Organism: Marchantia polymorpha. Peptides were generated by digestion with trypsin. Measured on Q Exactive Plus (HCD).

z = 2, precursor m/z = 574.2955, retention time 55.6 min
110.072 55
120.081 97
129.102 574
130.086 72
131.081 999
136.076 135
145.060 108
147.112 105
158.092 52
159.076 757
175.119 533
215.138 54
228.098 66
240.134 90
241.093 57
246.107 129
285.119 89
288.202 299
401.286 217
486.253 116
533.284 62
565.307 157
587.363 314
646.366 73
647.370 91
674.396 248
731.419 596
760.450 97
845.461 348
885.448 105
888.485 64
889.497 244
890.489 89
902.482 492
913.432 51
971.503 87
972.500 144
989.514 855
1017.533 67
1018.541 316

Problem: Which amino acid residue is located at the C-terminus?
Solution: R, that is, arginine.

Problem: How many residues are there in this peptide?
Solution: Its length is 11 residues.

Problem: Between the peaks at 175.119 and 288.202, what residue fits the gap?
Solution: A difference of 113.083 is observed; it matches leucine or isoleucine (L/I), residue mass 113.084.

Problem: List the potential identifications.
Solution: SASGNGSWIIR, 0.99

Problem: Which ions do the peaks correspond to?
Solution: 175.119 (y1); 288.202 (y2); 401.286 (y3); 587.363 (y4); 674.396 (y5); 731.419 (y6); 845.461 (y7); 902.482 (y8); 989.514 (y9); 159.076 (b2); 246.107 (b3); 158.092 (y1-NH3); 885.448 (y8-NH3); 971.503 (y9-H2O); 486.253 (y9-H2O++); 228.098 (b3-H2O); 285.119 (b4-H2O); 131.081 (a2); 145.060 (int(SG))

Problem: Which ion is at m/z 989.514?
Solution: m/z 989.514 is identified as y9, representing the last 9 residues (SGNGSWIIR), charge 1+.

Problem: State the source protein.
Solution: Uncharacterized protein (AXG93_209s1050, A0A176VHA8), residues 293 to 303.

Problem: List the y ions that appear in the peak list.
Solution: y1, y2, y3, y4, y5, y6, y7, y8 and y9.

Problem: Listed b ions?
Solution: b2 and b3.